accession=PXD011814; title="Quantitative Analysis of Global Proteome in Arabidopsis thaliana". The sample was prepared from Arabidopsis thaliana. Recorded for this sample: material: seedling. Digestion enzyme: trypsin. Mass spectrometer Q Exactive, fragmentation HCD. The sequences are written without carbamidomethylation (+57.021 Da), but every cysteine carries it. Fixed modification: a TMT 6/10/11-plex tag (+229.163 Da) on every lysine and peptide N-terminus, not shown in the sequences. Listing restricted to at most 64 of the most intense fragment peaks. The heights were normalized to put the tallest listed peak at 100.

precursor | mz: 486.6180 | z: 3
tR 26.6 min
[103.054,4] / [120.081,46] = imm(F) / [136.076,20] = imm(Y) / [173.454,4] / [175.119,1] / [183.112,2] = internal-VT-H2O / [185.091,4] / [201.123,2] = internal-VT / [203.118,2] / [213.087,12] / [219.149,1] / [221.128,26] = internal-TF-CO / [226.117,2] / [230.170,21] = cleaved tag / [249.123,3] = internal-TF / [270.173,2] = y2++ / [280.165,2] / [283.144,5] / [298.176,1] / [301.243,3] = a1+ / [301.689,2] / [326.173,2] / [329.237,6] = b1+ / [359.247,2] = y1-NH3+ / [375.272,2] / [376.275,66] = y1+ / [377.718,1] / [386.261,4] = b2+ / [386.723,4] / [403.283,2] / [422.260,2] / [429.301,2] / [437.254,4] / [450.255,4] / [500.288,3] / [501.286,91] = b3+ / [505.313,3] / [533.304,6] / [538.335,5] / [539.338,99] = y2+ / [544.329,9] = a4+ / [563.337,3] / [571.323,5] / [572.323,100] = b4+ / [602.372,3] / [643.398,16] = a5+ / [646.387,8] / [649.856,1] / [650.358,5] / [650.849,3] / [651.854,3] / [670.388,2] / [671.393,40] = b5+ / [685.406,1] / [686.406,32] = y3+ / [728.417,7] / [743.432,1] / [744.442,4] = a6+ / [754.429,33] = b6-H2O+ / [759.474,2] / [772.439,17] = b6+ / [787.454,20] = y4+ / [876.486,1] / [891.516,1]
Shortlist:
1. VGDAVTFYK	99%
Formula: C63[13C]8H110N12[15N]2O18
Calculated monoisotopic mass: 1456.8332 Da
Backbone bonds with an ion: 8 of 8
Precursor neutral mass: 1456.832 Da